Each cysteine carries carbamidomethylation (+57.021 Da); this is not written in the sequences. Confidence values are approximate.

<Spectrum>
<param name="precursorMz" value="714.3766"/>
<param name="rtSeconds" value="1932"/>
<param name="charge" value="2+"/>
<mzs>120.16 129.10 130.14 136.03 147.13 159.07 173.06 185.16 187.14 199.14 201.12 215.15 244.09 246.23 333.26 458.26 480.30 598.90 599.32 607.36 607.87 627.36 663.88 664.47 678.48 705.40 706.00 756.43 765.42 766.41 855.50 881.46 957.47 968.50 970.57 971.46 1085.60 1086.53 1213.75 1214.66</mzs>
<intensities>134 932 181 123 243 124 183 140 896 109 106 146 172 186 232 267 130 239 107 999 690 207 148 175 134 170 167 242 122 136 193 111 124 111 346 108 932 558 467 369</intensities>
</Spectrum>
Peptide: TLKDDVEFFSVK, probability 99%
Modified residues: none | Formula: C66H102N14O21 | Monoisotopic mass: 1426.7344 Da | Precursor mass error: +3.0 ppm | Intensity explained: 71% | Cleavages seen: 11 of 11 | Source protein: Large ribosomal subunit protein uL10 (rpl10, A9A578) | Location: 48-59 | Observed mass: 1426.739 Da | Order not shown by the fragments: none
Fragment ions: {"147.13": "y1", "246.23": "y2", "333.26": "y3", "480.30": "y4", "627.36": "y5", "756.43": "y6", "855.50": "y7", "970.57": "y8", "1085.60": "y9", "1213.75": "y10", "607.36": "y10^2+", "663.88": "y11^2+", "215.15": "b2", "458.26": "b4", "129.10": "y1-H2O", "187.14": "a2", "705.40": "p-H2O^2+", "120.16": "immonium F", "971.46": "y8 iso1", "1086.53": "y9 iso1", "1214.66": "y10 iso1"}

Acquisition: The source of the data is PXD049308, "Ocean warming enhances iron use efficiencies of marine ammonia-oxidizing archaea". Species: Nitrosopumilus maritimus SCM1. Enzyme used for proteolysis: trypsin. Tandem mass spectra were obtained on Orbitrap Fusion. MS2 resolution: low (0.5 m/z tolerance).